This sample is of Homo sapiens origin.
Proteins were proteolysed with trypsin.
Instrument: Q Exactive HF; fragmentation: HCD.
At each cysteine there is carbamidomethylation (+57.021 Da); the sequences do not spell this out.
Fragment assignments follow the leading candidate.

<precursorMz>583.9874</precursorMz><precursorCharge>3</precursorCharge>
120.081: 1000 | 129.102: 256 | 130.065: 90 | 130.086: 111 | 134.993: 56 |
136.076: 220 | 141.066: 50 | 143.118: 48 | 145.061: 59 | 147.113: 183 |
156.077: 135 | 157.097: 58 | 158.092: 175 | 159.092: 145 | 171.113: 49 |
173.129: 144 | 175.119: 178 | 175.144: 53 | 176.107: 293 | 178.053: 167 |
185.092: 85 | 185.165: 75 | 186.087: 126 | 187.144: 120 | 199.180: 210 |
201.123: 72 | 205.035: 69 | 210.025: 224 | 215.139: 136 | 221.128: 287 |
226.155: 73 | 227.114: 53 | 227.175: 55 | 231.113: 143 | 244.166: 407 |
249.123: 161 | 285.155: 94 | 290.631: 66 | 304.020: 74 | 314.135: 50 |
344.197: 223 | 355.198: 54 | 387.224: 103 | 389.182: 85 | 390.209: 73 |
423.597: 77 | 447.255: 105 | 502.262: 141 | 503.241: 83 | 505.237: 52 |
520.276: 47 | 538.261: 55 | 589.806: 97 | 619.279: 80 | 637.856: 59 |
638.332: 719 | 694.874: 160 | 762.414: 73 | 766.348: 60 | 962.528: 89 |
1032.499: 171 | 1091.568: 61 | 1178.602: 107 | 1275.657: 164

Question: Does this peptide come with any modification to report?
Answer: No.

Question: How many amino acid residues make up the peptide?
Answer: Length: 15 residues.

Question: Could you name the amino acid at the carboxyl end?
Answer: K (lysine).

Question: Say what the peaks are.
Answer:
| m/z | ion |
|---|---|
| 147.113 | y1+ |
| 244.166 | y2+ |
| 520.276 | y4+ |
| 762.414 | y6+ |
| 962.528 | y8+ |
| 1091.568 | y9+ |
| 1178.602 | y10+ |
| 589.806 | y10++ |
| 1275.657 | y11+ |
| 638.332 | y11++ |
| 694.874 | y12++ |
| 249.123 | b2+ |
| 129.102 | y1-H2O+ |
| 130.086 | y1-NH3+ |
| 226.155 | y2-H2O+ |
| 355.198 | y3-H2O+ |
| 502.262 | y4-H2O+ |
| 231.113 | b2-H2O+ |
| 344.197 | b3-H2O+ |
| 221.128 | a2+ |
| 157.097 | internal PS-CO |
| 173.129 | internal SL-CO |
| 185.092 | internal PS |
| 187.144 | internal TI-CO |
| 199.180 | internal IL-CO |
| 201.123 | internal SL |
| 215.139 | internal TI |
| 227.175 | internal IL |
| 314.135 | internal PSE |
| 120.081 | imm. F |

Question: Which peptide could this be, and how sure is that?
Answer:
* FTILPSESLNKFEPK	secure, 99%

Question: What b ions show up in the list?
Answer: b2.